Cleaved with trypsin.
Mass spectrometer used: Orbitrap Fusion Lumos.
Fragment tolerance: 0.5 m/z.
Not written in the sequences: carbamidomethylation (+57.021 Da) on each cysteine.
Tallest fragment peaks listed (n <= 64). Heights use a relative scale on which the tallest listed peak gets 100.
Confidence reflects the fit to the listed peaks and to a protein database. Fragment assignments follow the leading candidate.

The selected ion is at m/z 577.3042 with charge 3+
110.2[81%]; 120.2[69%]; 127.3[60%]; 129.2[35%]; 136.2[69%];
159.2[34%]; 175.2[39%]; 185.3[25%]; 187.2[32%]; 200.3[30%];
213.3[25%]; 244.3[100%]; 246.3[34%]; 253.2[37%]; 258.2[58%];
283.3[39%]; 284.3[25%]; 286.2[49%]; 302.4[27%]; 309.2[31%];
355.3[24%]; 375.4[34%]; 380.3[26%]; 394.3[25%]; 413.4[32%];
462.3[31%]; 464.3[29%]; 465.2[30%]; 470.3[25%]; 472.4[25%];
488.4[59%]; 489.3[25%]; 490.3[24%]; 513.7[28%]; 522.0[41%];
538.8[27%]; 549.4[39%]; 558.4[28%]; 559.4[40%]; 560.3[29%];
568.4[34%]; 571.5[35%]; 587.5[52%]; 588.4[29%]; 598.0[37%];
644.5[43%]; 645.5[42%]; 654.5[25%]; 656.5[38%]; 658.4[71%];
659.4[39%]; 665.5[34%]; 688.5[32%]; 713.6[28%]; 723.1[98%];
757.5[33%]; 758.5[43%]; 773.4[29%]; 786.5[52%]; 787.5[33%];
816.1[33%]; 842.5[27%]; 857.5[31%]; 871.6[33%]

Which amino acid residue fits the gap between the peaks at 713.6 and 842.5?
Peak-to-peak difference 128.9; matches glutamate (E), residue mass 129.0.

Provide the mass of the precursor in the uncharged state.
1728.891 Da, calculated as (m/z − 1.00728) × 3.

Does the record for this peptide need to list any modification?
Modifications to report: none.

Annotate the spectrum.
{"y2 +PK": 244.3, "y4 +EV": 472.4, "y6 +LK": 713.6, "y7 +E": 842.5, "y12 2+": 665.5, "y13 2+ +D": 723.1, "y14 2+ +W": 816.1, "b2 +VW": 286.2, "b4 +DS": 488.4, "y1-H2O": 129.2, "b4-H2O": 470.3, "a2": 258.2, "W immonium": 159.2, "b4 iso1": 489.3}

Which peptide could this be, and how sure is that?
VWDSTDALELKEVPK, probability 99%

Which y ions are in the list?
y2, y4, y6, y7, y12, y13 and y14.